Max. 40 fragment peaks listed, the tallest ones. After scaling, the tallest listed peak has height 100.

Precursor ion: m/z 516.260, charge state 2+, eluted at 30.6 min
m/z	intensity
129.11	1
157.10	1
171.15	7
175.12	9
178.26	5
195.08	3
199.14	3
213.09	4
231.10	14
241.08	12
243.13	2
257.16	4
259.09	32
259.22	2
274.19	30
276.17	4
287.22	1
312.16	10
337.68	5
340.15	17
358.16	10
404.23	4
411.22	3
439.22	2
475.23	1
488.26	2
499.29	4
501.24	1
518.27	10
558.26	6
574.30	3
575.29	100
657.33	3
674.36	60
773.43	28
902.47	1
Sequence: EEVVGNQTR, probability 99%
Calculated monoisotopic mass: 1030.5043 Da | Intensity explained: 81% | Bond coverage: 8 of 8 | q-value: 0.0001 | Source protein: Protein RecA (recA, Q2K7T3) | Organism: Rhizobium etli | Order not fixed by the main ion series: none
Peak assignments: 157.10 (internal-VG); 171.15 (internal-VV-CO); 175.12 (y1); 199.14 (internal-VV); 231.10 (a2); 241.08 (b2-H2O); 259.09 (b2); 276.17 (y2); 337.68 (y6++); 340.15 (b3-H2O); 358.16 (b3); 404.23 (y3); 439.22 (b4-H2O); 501.24 (y4-NH3); 518.27 (y4); 558.26 (y5-NH3); 575.29 (y5); 657.33 (y6-NH3); 674.36 (y6); 773.43 (y7); 902.47 (y8)

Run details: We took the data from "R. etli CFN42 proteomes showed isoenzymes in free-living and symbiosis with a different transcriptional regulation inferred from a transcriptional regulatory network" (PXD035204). Organism(s): Rhizobium etli CFN 42. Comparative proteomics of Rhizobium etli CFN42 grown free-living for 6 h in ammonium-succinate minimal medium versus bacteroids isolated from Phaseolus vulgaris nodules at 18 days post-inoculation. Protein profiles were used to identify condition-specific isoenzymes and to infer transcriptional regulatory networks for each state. Experimental condition: strain: CFN42; material: free-living cells; setting: free-living culture; time: 6 h growth; medium: minimal medium with ammonium chloride and succinate. The digest was prepared with trypsin. The spectra come from LTQ, and fragmentation was by HCD.